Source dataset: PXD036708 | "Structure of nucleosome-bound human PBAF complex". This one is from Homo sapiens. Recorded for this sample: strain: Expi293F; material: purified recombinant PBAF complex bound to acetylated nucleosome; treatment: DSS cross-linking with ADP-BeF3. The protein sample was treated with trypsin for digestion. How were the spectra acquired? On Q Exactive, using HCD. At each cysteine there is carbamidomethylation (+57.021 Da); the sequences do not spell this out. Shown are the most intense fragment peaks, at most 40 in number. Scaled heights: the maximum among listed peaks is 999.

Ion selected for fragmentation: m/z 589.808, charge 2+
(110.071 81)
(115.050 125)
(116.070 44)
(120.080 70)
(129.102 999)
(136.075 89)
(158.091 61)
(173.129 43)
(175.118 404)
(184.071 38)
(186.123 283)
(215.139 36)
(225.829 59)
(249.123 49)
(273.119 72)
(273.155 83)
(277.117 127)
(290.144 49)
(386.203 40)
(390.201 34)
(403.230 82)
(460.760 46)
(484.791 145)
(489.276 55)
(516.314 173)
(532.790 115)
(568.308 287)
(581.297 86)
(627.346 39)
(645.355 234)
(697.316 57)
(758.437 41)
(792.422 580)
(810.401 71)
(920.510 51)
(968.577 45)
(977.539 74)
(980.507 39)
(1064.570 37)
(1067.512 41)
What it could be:
1) (carb)-ASGKFELLDR (confidence 90%)
Modifications: carbamylation on the N-terminus
Calculated monoisotopic mass: 1177.6091 Da
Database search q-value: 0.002
Precursor neutral mass: 1177.601 Da
Order not shown by the fragments: none
Fragment matches: 792.422 y6; 175.118 y1; 186.123 internal GK; 645.355 y5; 516.314 y4; 277.117 internal FE; 115.050 b1; 532.790 y9²⁺; 581.297 precursor-NH3²⁺; 273.155 internal SGK; 403.230 y3; 977.539 y8; 273.119 y2-NH3; 120.080 imm(F); 158.091 y1-NH3; 489.276 y8²⁺; 920.510 y7; 290.144 y2; 249.123 internal FE-CO; 460.760 y7²⁺; 386.203 y3-NH3; 627.346 y5-H2O; 184.071 b2-H2O; 1064.570 y9; 390.201 internal FEL